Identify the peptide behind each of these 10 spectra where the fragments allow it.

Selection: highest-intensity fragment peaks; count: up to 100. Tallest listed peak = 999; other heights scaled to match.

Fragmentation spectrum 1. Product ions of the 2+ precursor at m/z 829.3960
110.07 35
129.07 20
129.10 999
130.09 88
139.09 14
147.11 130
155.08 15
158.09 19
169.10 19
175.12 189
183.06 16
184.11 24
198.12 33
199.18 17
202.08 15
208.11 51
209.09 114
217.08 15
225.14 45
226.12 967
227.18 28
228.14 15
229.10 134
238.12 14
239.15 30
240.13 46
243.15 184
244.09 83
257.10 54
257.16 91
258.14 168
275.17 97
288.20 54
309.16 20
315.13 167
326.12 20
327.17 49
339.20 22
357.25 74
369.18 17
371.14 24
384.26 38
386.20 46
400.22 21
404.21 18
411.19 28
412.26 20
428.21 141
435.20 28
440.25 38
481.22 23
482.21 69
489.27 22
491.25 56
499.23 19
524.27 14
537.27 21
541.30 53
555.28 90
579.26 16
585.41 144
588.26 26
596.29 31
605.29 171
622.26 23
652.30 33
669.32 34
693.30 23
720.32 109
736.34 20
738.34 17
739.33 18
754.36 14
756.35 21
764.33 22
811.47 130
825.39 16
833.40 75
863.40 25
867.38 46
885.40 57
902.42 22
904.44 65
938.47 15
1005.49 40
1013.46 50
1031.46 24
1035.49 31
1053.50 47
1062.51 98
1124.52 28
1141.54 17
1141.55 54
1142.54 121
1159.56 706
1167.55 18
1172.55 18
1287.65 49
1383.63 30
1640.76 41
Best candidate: C[Pyro-carbamidomethyl]INKPGTALDNSEQK
Confidence: 75%
Neutral mass: 1656.777 Da
Identified fragments: 129.10 [y1-H2O], 1159.56 [y11], 605.29 [y5], 258.14 [y2-NH3], 229.10 [a2], 147.11 [y1], 1142.54 [y11-NH3], 720.32 [y6], 1062.51 [y10], 275.17 [y2], 257.16 [y2-H2O], 555.28 [internal PGTALD], 130.09 [y1-NH3], 833.40 [y7], 482.21 [b4-NH3], 904.44 [y8], 491.25 [y4], 1141.55 [y11-H2O], 257.10 [b2], 327.17 [internal PGTA], 1287.65 [y12], 1053.50 [b10], 386.20 [y3-H2O], 1005.49 [y9], 440.25 [internal PGTAL], 596.29 [b5], 1035.49 [b10-H2O], 1383.63 [b13], 588.26 [y5-NH3], 371.14 [b3], 481.22 [b4-H2O], 756.35 [b14 2+], 736.34 [b7-H2O], 499.23 [b4], 404.21 [y3], 1167.55 [b11], 579.26 [b5-NH3], 825.39 [b8], 938.47 [b9], 754.36 [b7]

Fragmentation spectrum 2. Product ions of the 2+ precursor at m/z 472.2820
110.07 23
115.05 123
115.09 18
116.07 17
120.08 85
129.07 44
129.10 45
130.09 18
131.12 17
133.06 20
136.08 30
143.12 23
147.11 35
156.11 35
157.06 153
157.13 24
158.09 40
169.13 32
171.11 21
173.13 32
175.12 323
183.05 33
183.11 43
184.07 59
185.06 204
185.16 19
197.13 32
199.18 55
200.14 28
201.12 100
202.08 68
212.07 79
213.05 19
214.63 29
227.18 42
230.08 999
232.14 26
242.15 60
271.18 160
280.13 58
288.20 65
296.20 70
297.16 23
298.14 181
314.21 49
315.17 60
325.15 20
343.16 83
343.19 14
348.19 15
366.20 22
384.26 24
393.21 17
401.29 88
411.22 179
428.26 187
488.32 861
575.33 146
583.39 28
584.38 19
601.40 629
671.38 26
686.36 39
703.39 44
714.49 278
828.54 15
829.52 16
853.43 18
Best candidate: N[Deamidated]NILSLLR
Confidence: 35%
Lower-ranked matches: NN[Deamidated]ILSLLR, probability 30%; NN[Deamidated]LLSIIR, probability 30%
Neutral mass: 942.549 Da
Identified fragments (first sequence): 230.08 [b2], 488.32 [y4], 601.40 [y5], 175.12 [y1], 714.49 [y6], 271.18 [y2-NH3], 201.12 [internal LS], 401.29 [y3], 343.16 [b3], 212.07 [b2-H2O], 296.20 [internal ILS-H2O], 202.08 [a2], 288.20 [y2], 315.17 [a3], 199.18 [internal IL-CO], 314.21 [internal ILS], 183.11 [internal LS-H2O], 227.18 [internal IL], 158.09 [y1-NH3], 173.13 [internal LS-CO], 583.39 [y5-H2O], 384.26 [y3-NH3], 325.15 [b3-H2O], 584.38 [y5-NH3], 213.05 [b2-NH3], 828.54 [y7]

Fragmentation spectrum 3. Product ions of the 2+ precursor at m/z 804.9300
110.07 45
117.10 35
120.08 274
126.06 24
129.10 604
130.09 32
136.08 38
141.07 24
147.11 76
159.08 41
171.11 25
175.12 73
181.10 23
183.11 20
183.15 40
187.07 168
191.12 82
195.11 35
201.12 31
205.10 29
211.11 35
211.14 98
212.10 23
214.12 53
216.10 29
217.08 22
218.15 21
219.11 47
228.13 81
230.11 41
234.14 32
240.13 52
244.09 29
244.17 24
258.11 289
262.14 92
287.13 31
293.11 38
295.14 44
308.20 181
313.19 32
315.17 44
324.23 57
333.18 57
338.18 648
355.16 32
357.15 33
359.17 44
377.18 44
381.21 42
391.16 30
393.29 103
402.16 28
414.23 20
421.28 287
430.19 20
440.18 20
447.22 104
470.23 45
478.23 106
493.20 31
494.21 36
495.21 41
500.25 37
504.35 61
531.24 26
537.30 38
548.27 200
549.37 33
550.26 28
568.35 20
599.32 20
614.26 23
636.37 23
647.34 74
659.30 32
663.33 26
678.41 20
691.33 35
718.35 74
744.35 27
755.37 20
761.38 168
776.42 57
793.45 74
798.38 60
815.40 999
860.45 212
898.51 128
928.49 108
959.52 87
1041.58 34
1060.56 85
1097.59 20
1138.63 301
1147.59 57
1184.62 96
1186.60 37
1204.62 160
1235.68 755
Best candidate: DEKPPLLPPAPDYR picked at isotope +1
Confidence: 99%
Neutral mass: 1607.845 Da (M+1 peak)
Identified fragments: 815.40 [y7], 1235.68 [y11], 338.18 [y2], 1138.63 [y10], 421.28 [internal PPLL], 308.20 [internal PPL], 928.49 [y8], 478.23 [internal PPAPD], 793.45 [b7], 718.35 [y6], 175.12 [y1], 798.38 [y7-NH3], 776.42 [b7-NH3], 324.23 [internal PLL], 470.23 [b4], 136.08 [Y immonium], 1041.58 [y9], 355.16 [b3-H2O], 550.26 [y4], 663.33 [b6-NH3], 217.08 [a2]

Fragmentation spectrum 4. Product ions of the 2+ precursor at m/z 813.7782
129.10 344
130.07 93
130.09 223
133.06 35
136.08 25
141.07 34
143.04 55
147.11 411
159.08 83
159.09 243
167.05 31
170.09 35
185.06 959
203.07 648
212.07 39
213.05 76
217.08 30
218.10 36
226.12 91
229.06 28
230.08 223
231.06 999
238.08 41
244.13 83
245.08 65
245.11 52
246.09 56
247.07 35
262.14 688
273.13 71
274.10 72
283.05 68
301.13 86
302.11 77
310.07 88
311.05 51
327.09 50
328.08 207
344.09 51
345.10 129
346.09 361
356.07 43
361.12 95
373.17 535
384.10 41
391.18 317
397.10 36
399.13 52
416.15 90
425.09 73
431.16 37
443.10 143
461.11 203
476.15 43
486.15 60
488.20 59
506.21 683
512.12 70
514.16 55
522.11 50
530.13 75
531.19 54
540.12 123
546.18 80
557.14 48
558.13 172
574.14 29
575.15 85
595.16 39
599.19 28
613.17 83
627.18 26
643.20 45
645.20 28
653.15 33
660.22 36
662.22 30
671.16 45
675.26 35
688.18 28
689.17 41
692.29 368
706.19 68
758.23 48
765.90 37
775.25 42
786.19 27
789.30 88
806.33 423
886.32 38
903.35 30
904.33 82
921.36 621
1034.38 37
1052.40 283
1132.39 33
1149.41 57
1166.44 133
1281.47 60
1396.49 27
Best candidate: DDDDNMDNWDEDK
Confidence: 99%
Precursor mass error: -0.3 ppm
Neutral mass: 1625.542 Da
Identified fragments: 231.06 [b2], 262.14 [y2], 506.21 [y4], 203.07 [a2], 921.36 [y7], 373.17 [y3-H2O], 806.33 [y6], 147.11 [y1], 692.29 [y5], 346.09 [b3], 129.10 [y1-H2O], 391.18 [y3], 1052.40 [y8], 159.09 [W immonium], 130.09 [y1-NH3], 230.08 [internal DN], 328.08 [b3-H2O], 461.11 [b4], 558.13 [b5-NH3], 443.10 [b4-H2O], 1166.44 [y9], 345.10 [internal DDN], 361.12 [internal DNM], 416.15 [internal DNW], 789.30 [y6-NH3], 301.13 [internal NW], 575.15 [b5], 244.13 [y2-H2O], 904.33 [y7-NH3], 546.18 [internal WDED], 302.11 [internal WD], 213.05 [b2-H2O], 273.13 [internal NW-CO], 706.19 [b6], 245.08 [internal DE], 1281.47 [y10], 488.20 [y4-H2O], 1149.41 [y9-NH3], 246.09 [internal NM], 245.11 [y2-NH3], 557.14 [b5-H2O], 689.17 [b6-NH3], 431.16 [internal WDE], 1034.38 [y8-H2O], 218.10 [internal NM-CO], 247.07 [internal MD], 675.26 [y5-NH3], 903.35 [y7-H2O], 217.08 [internal DE-CO], 688.18 [b6-H2O], 1396.49 [y11]

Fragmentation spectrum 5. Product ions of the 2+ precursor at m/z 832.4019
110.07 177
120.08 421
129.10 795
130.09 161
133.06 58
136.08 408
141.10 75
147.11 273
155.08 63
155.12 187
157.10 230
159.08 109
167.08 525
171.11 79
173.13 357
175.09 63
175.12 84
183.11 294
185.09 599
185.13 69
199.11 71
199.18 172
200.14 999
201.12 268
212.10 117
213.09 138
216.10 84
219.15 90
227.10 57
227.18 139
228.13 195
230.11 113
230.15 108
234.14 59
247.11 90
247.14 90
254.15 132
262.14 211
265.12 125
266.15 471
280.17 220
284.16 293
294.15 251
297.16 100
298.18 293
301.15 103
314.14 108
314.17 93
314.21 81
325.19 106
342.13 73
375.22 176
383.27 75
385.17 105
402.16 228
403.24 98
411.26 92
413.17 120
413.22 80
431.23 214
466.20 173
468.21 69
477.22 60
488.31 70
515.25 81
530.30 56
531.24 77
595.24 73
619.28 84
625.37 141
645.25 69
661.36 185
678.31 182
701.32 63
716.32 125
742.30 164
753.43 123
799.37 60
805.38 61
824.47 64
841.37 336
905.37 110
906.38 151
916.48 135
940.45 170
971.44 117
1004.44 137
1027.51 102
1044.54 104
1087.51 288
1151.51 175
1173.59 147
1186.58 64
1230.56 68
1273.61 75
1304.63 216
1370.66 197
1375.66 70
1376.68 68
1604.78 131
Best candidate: NLPSVFVYFEGDM[Oxidation]K picked at isotope +2
Confidence: 99%
Neutral mass: 1662.789 Da (M+2 peak)
Identified fragments: 200.14 [a2], 129.10 [y1-H2O], 266.15 [internal PSV-H2O], 120.08 [F immonium], 136.08 [Y immonium], 841.37 [y7-CH4SO], 298.18 [internal LPS], 284.16 [internal PSV], 1087.51 [y9-CH4SO], 147.11 [y1], 294.15 [y2], 280.17 [internal LPS-H2O], 431.23 [internal PSVF], 1370.66 [y12-CH4SO], 228.13 [b2], 678.31 [y6-CH4SO], 1151.51 [y9], 466.20 [y4], 940.45 [y8-CH4SO], 742.30 [y6], 130.09 [y1-NH3], 1004.44 [y8], 905.37 [y7], 230.15 [y2-CH4SO], 325.19 [b3], 531.24 [y5-CH4SO], 1273.61 [y11-CH4SO], 595.24 [y5], 1186.58 [y10-CH4SO], 530.30 [internal PSVFV]

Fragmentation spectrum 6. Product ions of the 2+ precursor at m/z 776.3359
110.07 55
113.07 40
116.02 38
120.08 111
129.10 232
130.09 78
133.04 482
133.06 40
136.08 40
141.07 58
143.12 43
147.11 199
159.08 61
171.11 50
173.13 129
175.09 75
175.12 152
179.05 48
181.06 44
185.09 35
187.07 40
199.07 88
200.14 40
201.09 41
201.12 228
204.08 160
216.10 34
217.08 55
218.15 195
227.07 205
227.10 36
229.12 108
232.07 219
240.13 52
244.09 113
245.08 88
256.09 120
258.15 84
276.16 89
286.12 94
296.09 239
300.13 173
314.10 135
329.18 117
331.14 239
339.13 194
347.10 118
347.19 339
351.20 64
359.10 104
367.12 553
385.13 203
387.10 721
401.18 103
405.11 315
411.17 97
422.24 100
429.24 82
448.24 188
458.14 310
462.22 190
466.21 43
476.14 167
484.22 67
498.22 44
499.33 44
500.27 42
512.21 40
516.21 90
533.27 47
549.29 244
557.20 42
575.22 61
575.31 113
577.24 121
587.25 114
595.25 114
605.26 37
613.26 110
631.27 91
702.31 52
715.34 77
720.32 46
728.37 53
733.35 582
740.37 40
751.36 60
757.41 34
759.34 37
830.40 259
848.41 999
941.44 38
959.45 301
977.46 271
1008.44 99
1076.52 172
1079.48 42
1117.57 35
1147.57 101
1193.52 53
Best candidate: EDC[Carbamidomethyl]AVEPW[Oxidation]TTEAK
Confidence: 75%
Neutral mass: 1550.657 Da
Identified fragments: 848.41 [y7], 387.10 [b3-H2O], 733.35 [y6-H2O], 133.04 [C(cam) immonium], 347.19 [y3], 405.11 [b3], 458.14 [b4-H2O], 959.45 [y8-H2O], 977.46 [y8], 830.40 [y7-H2O], 549.29 [y5], 331.14 [internal C[Carbamidomethyl]AV], 129.10 [y1-H2O], 201.12 [y2-NH3], 232.07 [internal C[Carbamidomethyl]A], 227.07 [b2-H2O], 147.11 [y1], 218.15 [y2], 448.24 [y4], 1076.52 [y9], 476.14 [b4], 204.08 [internal C[Carbamidomethyl]A-CO], 347.10 [internal DC[Carbamidomethyl]A], 329.18 [y3-H2O], 229.12 [internal VE], 401.18 [internal PW[Oxidation]T], 1147.57 [y10], 631.27 [internal PW[Oxidation]TTE], 245.08 [b2], 130.09 [y1-NH3], 575.22 [b5], 751.36 [y6], 217.08 [a2], 702.31 [internal PW[Oxidation]TTEA], 171.11 [internal AV], 143.12 [internal AV-CO], 557.20 [b5-H2O], 201.09 [internal EA], 200.14 [y2-H2O], 227.10 [internal EP]

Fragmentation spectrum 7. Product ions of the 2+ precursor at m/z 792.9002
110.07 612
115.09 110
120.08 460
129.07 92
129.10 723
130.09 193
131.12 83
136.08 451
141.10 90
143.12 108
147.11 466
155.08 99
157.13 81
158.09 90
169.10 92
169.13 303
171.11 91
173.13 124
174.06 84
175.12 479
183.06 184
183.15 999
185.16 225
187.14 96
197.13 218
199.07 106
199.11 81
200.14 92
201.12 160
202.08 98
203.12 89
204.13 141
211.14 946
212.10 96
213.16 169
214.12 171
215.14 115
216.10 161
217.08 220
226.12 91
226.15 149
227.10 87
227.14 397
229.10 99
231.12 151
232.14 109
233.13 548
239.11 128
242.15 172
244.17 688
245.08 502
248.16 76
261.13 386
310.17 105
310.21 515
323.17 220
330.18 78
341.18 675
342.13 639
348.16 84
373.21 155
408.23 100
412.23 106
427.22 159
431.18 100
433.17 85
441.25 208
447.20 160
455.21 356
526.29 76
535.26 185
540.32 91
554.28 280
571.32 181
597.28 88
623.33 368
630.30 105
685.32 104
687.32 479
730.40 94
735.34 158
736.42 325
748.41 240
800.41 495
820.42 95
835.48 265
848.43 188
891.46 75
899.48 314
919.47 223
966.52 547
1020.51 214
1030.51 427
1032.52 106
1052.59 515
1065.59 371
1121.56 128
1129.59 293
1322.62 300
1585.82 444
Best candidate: DEPIVMVIGAM[Oxidation]AHGK picked at isotope +1
Confidence: 99%
Neutral mass: 1583.786 Da (M+1 peak)
Identified fragments: 129.10 [y1-H2O], 342.13 [b3], 110.07 [H immonium], 966.52 [y10-CH4SO], 310.21 [internal PIV], 245.08 [b2], 800.41 [y8], 687.32 [y7], 147.11 [y1], 1030.51 [y10], 1065.59 [y11-CH4SO], 623.33 [y7-CH4SO], 455.21 [b4], 899.48 [y9], 1129.59 [y11], 554.28 [b5], 835.48 [y9-CH4SO], 217.08 [a2], 441.25 [internal PIVM], 130.09 [y1-NH3], 242.15 [internal IGA], 427.22 [a4], 204.13 [y2], 412.23 [y4], 630.30 [y6], 685.32 [b6], 540.32 [internal PIVMV], 330.18 [internal VMV], 526.29 [a5]

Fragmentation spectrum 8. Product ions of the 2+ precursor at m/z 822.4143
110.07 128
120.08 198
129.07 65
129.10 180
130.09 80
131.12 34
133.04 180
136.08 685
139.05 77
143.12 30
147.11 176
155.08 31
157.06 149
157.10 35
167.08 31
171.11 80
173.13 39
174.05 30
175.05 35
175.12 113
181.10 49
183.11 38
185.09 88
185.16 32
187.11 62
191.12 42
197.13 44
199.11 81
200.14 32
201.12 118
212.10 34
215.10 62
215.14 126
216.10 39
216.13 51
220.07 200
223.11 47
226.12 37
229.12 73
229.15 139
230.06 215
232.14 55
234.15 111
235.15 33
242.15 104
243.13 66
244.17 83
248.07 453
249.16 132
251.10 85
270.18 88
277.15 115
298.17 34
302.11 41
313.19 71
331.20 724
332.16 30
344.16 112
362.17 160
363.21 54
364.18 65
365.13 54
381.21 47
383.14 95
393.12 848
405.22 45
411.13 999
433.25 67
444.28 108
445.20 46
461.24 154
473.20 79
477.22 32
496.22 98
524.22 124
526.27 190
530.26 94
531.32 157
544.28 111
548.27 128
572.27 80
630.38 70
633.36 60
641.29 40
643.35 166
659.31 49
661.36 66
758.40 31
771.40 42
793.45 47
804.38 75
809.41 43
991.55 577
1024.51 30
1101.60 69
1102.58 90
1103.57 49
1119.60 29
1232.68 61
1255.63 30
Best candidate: C[Carbamidomethyl]SYLQPTYVSLPSK picked at isotope +1
Confidence: 99%
Species: Spodoptera frugiperda
Neutral mass: 1642.814 Da (M+1 peak)
Identified fragments: 411.13 [b3], 393.12 [b3-H2O], 331.20 [y3], 136.08 [Y immonium], 991.55 [y9], 248.07 [b2], 230.06 [b2-H2O], 220.07 [a2], 129.10 [y1-H2O], 133.04 [a1], 147.11 [y1], 362.17 [internal PTY], 531.32 [y5], 461.24 [internal PTYV], 249.16 [internal YL-CO], 548.27 [internal PTYVS], 524.22 [b4], 201.12 [internal SL], 277.15 [internal YL], 344.16 [internal PTY-H2O], 234.15 [y2], 444.28 [y4], 242.15 [internal LQ], 496.22 [a4], 383.14 [a3], 1102.58 [y10-NH3], 185.09 [internal PS], 251.10 [internal SY], 199.11 [internal PT], 171.11 [internal PT-CO], 130.09 [y1-NH3], 313.19 [y3-H2O], 630.38 [y6], 1101.60 [y10-H2O], 661.36 [internal PTYVSL], 364.18 [internal SYL], 187.11 [internal VS], 1232.68 [y11], 216.13 [y2-H2O], 181.10 [internal PT-H2O], 223.11 [internal SY-CO], 793.45 [y7], 173.13 [internal SL-CO], 183.11 [internal SL-H2O], 226.12 [internal QP], 157.10 [internal PS-CO], 298.17 [internal SLP], 167.08 [internal PS-H2O], 1119.60 [y10]

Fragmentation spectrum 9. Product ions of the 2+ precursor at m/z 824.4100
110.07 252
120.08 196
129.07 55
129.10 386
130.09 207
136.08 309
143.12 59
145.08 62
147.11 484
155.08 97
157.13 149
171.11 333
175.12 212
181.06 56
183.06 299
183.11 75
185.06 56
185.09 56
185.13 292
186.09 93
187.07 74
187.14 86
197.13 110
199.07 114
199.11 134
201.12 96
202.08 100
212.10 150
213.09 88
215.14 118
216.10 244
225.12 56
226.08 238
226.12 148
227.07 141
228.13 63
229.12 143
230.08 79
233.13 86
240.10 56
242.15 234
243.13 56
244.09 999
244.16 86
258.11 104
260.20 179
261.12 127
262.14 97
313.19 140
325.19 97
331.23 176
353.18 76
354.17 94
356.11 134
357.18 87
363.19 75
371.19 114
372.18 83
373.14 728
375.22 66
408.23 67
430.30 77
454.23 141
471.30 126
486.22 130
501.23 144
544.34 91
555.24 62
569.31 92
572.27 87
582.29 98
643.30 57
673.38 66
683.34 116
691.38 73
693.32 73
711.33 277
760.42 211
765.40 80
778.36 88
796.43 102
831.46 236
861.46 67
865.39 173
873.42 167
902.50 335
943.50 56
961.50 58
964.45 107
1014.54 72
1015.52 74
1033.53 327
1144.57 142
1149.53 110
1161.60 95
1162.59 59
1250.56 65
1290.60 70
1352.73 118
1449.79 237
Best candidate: NEELQMAASENVALK picked at isotope +1
Confidence: 99%
Neutral mass: 1646.805 Da (M+1 peak)
Identified fragments: 244.09 [b2], 373.14 [b3], 147.11 [y1], 129.10 [y1-H2O], 902.50 [y9], 1033.53 [y10], 216.10 [a2], 226.08 [b2-H2O], 831.46 [y8], 760.42 [y7], 130.09 [y1-NH3], 260.20 [y2], 331.23 [y3], 1144.57 [y11-NH3], 227.07 [b2-NH3], 356.11 [b3-NH3], 486.22 [b4], 371.19 [internal ELQ], 1161.60 [y11], 544.34 [y5], 430.30 [y4], 353.18 [internal ELQ-H2O], 1015.52 [y10-H2O], 673.38 [y6]

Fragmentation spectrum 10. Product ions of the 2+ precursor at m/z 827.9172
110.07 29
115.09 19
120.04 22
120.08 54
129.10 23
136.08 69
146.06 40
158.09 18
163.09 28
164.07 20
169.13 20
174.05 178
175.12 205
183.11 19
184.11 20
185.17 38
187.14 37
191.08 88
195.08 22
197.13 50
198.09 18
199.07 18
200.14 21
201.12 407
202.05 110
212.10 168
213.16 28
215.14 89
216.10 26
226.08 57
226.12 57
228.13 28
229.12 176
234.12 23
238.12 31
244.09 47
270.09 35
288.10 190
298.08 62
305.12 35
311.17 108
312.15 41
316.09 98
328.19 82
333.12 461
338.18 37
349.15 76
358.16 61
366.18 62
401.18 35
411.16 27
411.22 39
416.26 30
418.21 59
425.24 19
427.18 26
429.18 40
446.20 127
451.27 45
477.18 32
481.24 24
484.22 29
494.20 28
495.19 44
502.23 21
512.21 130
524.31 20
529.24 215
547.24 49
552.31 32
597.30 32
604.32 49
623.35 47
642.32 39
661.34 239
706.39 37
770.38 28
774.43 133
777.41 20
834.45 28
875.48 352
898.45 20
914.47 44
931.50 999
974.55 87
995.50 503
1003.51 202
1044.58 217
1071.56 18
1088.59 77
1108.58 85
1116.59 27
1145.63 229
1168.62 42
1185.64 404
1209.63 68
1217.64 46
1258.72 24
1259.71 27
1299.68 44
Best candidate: W[Dioxidation]NLTLPQM[Oxidation]ATLYR
Confidence: 90%
Precursor mass error: +0.8 ppm
Neutral mass: 1653.820 Da
Identified fragments: 931.50 [y8-CH4SO], 995.50 [y8], 333.12 [b2], 1145.63 [y10-CH4SO], 1044.58 [y9-CH4SO], 529.24 [b4-H2O], 175.12 [y1], 446.20 [b3], 316.09 [b2-NH3], 191.08 [a1], 1108.58 [y9], 136.08 [Y immonium], 1209.63 [y10], 418.21 [a3], 623.35 [y5], 451.27 [y3], 429.18 [b3-NH3], 642.32 [b5-H2O], 338.18 [y2], 706.39 [y6-CH4SO], 305.12 [a2], 552.31 [y4], 770.38 [y6], 834.45 [y7-CH4SO], 1259.71 [y11-CH4SO isotope], 1258.72 [y11-CH4SO], 898.45 [y7], 158.09 [y1-NH3]

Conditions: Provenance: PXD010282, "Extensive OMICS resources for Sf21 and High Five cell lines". Species in the dataset: Spodoptera frugiperda and Trichoplusia ni. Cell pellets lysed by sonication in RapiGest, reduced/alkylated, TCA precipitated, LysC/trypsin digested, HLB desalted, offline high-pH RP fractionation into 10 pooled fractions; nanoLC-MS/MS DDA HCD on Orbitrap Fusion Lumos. Protein cleavage by trypsin. Where isotope peaks gave a fragment's charge, it was converted to its singly charged m/z.